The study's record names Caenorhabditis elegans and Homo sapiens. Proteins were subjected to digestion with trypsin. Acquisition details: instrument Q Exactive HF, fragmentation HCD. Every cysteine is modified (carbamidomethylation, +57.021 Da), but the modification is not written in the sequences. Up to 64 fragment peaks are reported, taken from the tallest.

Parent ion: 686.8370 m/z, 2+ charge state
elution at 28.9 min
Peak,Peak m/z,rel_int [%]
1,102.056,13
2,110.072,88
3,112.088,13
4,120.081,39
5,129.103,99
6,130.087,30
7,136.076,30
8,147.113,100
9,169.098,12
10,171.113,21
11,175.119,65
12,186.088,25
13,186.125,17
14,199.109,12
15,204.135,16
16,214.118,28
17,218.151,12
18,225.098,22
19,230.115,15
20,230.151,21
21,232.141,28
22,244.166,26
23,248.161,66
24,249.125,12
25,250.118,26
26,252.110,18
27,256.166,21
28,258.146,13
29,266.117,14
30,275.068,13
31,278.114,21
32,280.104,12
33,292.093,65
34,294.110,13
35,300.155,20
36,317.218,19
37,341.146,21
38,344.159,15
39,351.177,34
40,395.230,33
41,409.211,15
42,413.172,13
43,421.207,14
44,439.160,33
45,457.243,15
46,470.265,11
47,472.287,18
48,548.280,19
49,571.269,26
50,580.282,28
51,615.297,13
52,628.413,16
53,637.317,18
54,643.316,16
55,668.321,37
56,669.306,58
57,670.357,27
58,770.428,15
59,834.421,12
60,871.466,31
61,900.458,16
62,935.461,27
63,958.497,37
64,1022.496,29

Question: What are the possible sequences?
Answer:
1) VNHSTGGVEM(+15.99)LGR (0.99)

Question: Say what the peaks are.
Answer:
ion	m/z
imm. E	102.056
imm. H	110.072
imm. R-NH3	112.088
y1	175.119
a2	186.125
b2	214.118
y2	232.141
b3	351.177
y11-CH4SO^2	548.280
b11^2	571.269
y11^2	580.282
y8	834.421
y9-CH4SO	871.466
y9	935.461
y10-CH4SO	958.497
y10	1022.496

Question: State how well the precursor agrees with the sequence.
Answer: Taking 686.8355 as the calculated m/z, the error equals +2.1 ppm.